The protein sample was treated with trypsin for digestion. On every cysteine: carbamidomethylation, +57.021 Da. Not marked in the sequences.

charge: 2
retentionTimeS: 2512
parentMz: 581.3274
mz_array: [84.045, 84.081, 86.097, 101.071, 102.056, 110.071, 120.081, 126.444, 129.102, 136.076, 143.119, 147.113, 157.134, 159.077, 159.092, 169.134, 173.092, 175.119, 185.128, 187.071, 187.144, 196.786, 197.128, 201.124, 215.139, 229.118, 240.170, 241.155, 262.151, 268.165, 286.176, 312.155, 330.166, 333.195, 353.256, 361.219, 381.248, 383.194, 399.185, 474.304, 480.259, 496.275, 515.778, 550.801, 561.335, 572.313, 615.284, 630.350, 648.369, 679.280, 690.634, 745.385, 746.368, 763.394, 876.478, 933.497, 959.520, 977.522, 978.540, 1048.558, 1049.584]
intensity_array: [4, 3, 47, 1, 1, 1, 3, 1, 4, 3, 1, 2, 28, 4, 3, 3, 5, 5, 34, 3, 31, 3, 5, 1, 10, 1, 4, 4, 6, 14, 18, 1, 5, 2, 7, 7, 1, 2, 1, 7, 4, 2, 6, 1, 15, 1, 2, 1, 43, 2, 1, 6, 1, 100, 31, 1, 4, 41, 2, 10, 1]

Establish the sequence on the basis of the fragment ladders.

The uncharged mass of the precursor at m/z 581.3274 (2+) is 1160.640 Da.

From a start of water plus a proton (19.018), the y ions read from the C-terminal end:
y1 175.119: +156.101 = R
y2 262.151: +87.032 = S
y3 361.219: +99.068 = V
y4 474.304: +113.085 = L/I
y5 561.335: +87.031 = S
y6 648.369: +87.034 = S
y7 763.394: +115.025 = D
y8 876.478: +113.084 = L/I
y9 977.522: +101.044 = T
y10 1048.558: +71.036 = A
Mass difference, last y ion to MH+: 113.09 = L/I

b ions: N-terminus first, starting mass one proton (1.007):
b2 185.128: +184.121 = possibly A + L/I
b3 286.176: +101.048 = T

Peptide match LATLDSSIVSR; calc. mass 1160.640 Da. Caveat: nothing in these steps tells L from I.

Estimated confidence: 99%
Annotated peaks: 175.119: y1 +R; 262.151: y2 +S; 361.219: y3 +V; 474.304: y4 +I; 561.335: y5 +S; 648.369: y6 +S; 763.394: y7 +D; 876.478: y8 +L; 977.522: y9 +T; 1048.558: y10 +A; 185.128: b2 +LA; 286.176: b3 +T; 745.385: y7-H2O; 746.368: y7-NH3; 959.520: y9-H2O; 480.259: y9-H2O++; 515.778: y10-H2O++; 268.165: b3-H2O; 381.248: b4-H2O; 496.275: b5-H2O; 157.134: a2; 173.092: internal AT; 187.144: internal TL-CO; 197.128: internal TL-H2O; 201.124: internal SI; 215.139: internal TL; 229.118: internal LD; 312.155: internal TLD-H2O; 330.166: internal TLD; 86.097: immonium L/I